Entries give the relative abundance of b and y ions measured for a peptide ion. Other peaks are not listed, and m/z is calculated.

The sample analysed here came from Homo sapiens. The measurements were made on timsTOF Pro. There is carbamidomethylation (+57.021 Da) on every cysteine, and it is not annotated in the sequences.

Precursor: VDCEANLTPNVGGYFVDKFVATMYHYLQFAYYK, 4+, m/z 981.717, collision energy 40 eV
504.1759 441 [b4] / 575.2130 322 [b5] /
691.3450 390 [y5] / 802.3400 542 [b7] /
849.9029 695 [y13++] / 972.9713 322 [y15++] /
1095.5509 356 [y8] / 1144.0664 898 [y18++] /
1356.1538 831 [y22++] / 1395.6732 373 [y10] /
1511.2358 1000 [y25++]

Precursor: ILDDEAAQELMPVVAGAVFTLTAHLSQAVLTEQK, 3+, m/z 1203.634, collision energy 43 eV
657.3090 419 [b6] / 717.4141 149 [y6] /
728.3461 122 [b7] / 856.4047 324 [b8] /
985.4473 284 [b9] / 1098.5314 743 [b10] /
1190.6654 270 [y23++] / 1229.5718 297 [b11] /
1256.1857 122 [y24++] / 1312.7277 500 [y25++] /
1377.2489 1000 [y26++] / 1476.7968 243 [y28++] /
1496.2784 527 [b29++]

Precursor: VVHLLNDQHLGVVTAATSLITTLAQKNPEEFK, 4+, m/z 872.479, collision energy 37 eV
294.1812 546 [y2] / 336.2030 464 [b3] /
423.2238 402 [y3] / 449.2871 227 [b4] /
528.7829 742 [b9++] / 552.2664 340 [y4] /
562.3712 474 [b5] / 585.3250 516 [b10++] /
613.8356 619 [b11++] / 649.3192 608 [y5] /
652.8459 608 [y11++] / 663.3699 1000 [b12++] /
703.3698 763 [y12++] / 712.9041 711 [b13++] /
763.3621 505 [y6] / 763.4279 526 [b14++] /
791.4410 412 [b7] / 834.4650 351 [b16++] /
891.4570 320 [y7] / 910.4937 546 [y16++] /
919.4996 464 [b8] / 981.5308 454 [y18++] /
1019.5156 557 [y8] / 1041.5890 206 [b20++] /
1056.5585 289 [b9] / 1081.5887 680 [y20++] /
1090.5527 340 [y9] / 1131.1230 196 [y21++] /
1159.6338 897 [y22++] / 1203.6368 516 [y10] /
1216.1758 381 [y23++] / 1284.7052 309 [y24++] /
1298.7264 103 [b25++] / 1348.7345 464 [y25++] /
1405.7322 103 [y12] / 1518.8163 371 [y13]

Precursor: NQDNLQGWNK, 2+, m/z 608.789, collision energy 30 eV
261.1557 776 [y2] / 447.2350 862 [y3] /
472.1786 552 [b4] / 504.2565 914 [y4] /
585.2627 328 [b5] / 632.3151 396 [y5] /
745.3992 724 [y6] / 859.4421 1000 [y7] /
974.4690 741 [y8]

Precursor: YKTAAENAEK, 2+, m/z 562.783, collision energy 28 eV
292.1656 740 [b2] / 590.2780 1000 [y5] /
661.3151 351 [y6] / 664.3301 636 [b6] /
732.3522 442 [y7] / 833.4000 701 [y8] /
849.4101 299 [b8]

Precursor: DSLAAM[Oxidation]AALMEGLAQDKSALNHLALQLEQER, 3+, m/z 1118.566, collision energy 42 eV
304.1616 798 [y2] / 387.1874 730 [b4] /
458.2245 1000 [b5] / 1340.6753 618 [b26++] /
1448.7365 573 [y26++] / 1484.2550 360 [y27++] /
1519.7736 607 [y28++]

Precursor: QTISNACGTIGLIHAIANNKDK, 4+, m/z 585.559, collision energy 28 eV
262.1397 509 [y2] / 343.1976 217 [b3] /
430.2296 585 [b4] / 504.2776 292 [y4] /
505.7725 509 [y9++] / 544.2725 387 [b5] /
562.3146 519 [y10++] / 615.3097 547 [b6] /
618.3206 198 [y5] / 618.8566 576 [y11++] /
647.3673 924 [y12++] / 689.3577 443 [y6] /
703.9094 877 [y13++] / 754.4332 717 [y14++] /
769.3932 585 [b15++] / 782.9439 1000 [y15++] /
802.4418 170 [y7] / 832.3618 113 [b8] /
862.9592 415 [y16++] / 873.4789 377 [y8] /
1010.5378 198 [y9] / 1293.7274 198 [y12]

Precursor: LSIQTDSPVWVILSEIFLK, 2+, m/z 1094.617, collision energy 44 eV
407.2653 422 [y3] / 442.2660 1000 [b4] /
520.3494 86 [y4] / 543.3137 302 [b5] /
649.3920 466 [y5] / 658.3406 181 [b6] /
736.4240 233 [y6] / 745.3727 302 [b7] /
849.5081 267 [y7] / 941.4938 440 [b9] /
962.5921 241 [y8] / 1061.6605 552 [y9] /
1247.7399 155 [y10] / 1339.7256 431 [b12] /
1346.8082 457 [y11] / 1443.8610 414 [y12] /
1645.9199 293 [y14]

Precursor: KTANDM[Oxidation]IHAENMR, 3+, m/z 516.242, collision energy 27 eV
306.1594 438 [y2] / 379.1741 1000 [y6++] /
415.2299 812 [b4] / 420.2024 538 [y3] /
435.7162 525 [y7++] / 509.2339 625 [y8++] /
530.2569 238 [b5] / 549.2449 688 [y4] /
564.2611 938 [b10++] / 566.7473 875 [y9++] /
620.2820 462 [y5] / 621.2826 900 [b11++] /
623.7688 413 [y10++] / 659.2874 288 [y11++] /
677.2923 300 [b6] / 709.8112 862 [y12++] /
757.3410 275 [y6] / 790.3763 525 [b7] /
870.4250 375 [y7] / 1017.4604 225 [y8] /
1246.5303 150 [y10]

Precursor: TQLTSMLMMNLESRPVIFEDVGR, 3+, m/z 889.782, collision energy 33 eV
230.1135 607 [b2] / 343.1976 119 [b3] /
444.2453 524 [b4] / 516.2797 595 [y9++] /
531.2773 238 [b5] / 637.8462 250 [y11++] /
662.3178 488 [b6] / 722.3468 428 [y6] /
775.4019 1000 [b7] / 815.9310 488 [y14++] /
818.8964 333 [b14++] / 881.4512 583 [y15++] /
906.4423 452 [b8] / 946.9715 631 [y16++] /
1003.5135 655 [y17++] / 1047.0332 786 [b18++] /
1069.0338 524 [y18++] / 1112.5498 798 [y19++] /
1151.5258 310 [b10] / 1163.0736 940 [y20++] /
1219.6156 929 [y21++] / 1264.6099 226 [b11]

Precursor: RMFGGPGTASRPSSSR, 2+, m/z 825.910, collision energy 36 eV
533.2678 468 [y5] / 549.2602 557 [b5] /
962.4513 595 [b10] / 1005.5072 1000 [y10] /
1494.7118 114 [y15]

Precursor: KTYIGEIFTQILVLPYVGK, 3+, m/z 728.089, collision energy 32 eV
476.7606 687 [b8++] / 506.2973 500 [b4] /
527.2844 398 [b9++] / 563.3188 458 [y5] /
565.3526 559 [y10++] / 591.3137 1000 [b10++] /
647.8557 813 [b11++] / 676.4028 704 [y6] /
692.3614 619 [b6] / 704.3978 85 [b12++] /
753.9319 449 [b13++] / 775.4713 551 [y7] /
805.4454 169 [b7] / 888.5553 297 [y8] /
952.5139 203 [b8] / 1001.6394 85 [y9] /
1053.5615 305 [b9] / 1129.6980 297 [y10] /
1181.6201 161 [b10] / 1294.7042 76 [b11] /
1407.7882 169 [b12]

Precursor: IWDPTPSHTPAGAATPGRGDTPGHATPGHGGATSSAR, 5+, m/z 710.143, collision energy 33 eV
300.1707 85 [b2] / 415.1976 186 [b3] /
420.2201 233 [y4] / 422.2070 1000 [y9++] /
499.2441 411 [y11++] / 521.2678 465 [y5] /
585.2865 388 [y13++] / 592.3049 318 [y6] /
649.3264 163 [y7] / 653.8160 155 [y14++] /
682.3267 202 [y15++] / 701.8411 535 [b14++] /
706.3478 93 [y8] / 710.3508 248 [b6] /
730.8531 240 [y16++] / 843.4067 295 [y9] /
900.4282 612 [y10] / 997.4810 302 [y11] /
1022.4888 194 [y22++] / 1098.5287 101 [y12] /
1169.5658 217 [y13] / 1256.6055 178 [y28++]